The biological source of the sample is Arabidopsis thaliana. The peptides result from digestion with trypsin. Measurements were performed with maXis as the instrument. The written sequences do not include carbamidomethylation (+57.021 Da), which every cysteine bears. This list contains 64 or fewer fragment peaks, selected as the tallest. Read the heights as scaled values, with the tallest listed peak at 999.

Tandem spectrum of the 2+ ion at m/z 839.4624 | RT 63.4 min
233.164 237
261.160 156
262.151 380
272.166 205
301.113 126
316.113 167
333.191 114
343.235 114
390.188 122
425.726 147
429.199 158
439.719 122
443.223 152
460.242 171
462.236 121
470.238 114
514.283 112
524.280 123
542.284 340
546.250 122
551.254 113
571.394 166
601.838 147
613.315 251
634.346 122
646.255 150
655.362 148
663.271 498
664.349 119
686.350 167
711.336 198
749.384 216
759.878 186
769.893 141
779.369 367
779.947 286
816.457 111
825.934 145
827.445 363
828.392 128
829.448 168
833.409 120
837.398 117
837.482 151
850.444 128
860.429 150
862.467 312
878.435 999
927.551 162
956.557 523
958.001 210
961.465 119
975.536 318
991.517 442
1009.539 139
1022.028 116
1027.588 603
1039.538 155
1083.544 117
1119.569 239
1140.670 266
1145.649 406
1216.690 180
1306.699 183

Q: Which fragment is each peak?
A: 233.164 a(2), 261.160 b(2), 333.191 y(2), 462.236 b(4), 686.350 b(7)-NH3, 749.384 y(6), 816.457 b(8), 862.467 y(7), 975.536 y(8), 1145.649 y(10), 1216.690 y(11)

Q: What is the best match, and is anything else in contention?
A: IFNSAGILLSETVWK, probability 99%